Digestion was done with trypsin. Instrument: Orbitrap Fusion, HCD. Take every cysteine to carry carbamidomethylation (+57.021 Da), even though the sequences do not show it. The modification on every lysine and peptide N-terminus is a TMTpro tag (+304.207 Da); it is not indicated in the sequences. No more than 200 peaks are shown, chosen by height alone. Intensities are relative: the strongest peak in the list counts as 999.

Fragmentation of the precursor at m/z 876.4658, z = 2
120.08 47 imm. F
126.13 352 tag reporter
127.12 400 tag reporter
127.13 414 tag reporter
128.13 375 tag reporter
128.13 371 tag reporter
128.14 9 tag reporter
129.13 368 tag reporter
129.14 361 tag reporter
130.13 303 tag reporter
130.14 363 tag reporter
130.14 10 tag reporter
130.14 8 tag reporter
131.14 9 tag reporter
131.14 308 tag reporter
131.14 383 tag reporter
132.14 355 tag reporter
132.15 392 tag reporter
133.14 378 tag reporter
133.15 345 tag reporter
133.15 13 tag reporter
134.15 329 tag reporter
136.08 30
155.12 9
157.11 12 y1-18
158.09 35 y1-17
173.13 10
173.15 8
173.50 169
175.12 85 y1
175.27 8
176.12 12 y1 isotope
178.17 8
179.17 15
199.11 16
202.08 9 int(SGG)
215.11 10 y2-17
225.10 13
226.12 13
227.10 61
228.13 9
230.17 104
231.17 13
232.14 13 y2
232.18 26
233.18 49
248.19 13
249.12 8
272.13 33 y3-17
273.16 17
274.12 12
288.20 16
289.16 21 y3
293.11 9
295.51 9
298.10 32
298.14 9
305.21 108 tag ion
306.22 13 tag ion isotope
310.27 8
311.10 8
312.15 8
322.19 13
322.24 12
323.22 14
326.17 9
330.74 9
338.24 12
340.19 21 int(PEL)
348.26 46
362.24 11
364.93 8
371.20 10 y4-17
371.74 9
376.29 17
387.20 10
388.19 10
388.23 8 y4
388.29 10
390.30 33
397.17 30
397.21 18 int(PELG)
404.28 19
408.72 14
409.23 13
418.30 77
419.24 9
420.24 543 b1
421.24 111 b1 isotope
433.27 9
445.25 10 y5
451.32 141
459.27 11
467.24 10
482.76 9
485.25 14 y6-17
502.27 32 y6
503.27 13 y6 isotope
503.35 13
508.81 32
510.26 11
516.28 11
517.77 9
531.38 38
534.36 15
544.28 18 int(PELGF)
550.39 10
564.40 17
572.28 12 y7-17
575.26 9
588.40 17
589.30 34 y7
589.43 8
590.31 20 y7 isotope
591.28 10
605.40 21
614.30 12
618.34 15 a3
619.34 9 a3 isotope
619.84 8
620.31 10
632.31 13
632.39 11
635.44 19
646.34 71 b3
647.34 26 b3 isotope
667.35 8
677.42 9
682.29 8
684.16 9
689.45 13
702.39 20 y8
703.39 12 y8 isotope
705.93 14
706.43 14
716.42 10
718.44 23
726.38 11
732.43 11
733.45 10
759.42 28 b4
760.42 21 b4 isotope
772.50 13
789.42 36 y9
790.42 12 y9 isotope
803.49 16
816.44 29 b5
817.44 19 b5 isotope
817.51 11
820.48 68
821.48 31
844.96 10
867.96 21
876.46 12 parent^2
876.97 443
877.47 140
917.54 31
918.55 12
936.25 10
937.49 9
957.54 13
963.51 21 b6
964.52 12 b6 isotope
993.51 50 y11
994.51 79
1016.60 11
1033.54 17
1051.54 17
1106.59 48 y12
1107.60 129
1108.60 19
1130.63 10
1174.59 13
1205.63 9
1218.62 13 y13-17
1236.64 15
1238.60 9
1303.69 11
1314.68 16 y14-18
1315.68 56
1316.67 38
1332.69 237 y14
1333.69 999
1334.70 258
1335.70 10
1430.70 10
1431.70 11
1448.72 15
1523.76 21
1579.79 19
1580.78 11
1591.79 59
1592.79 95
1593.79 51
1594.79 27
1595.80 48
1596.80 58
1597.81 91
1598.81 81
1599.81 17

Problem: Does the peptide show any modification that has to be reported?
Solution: No modification to report.

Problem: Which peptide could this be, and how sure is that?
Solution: {"DPELGFSISGGVGGR": "firm"}

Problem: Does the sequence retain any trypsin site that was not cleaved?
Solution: No.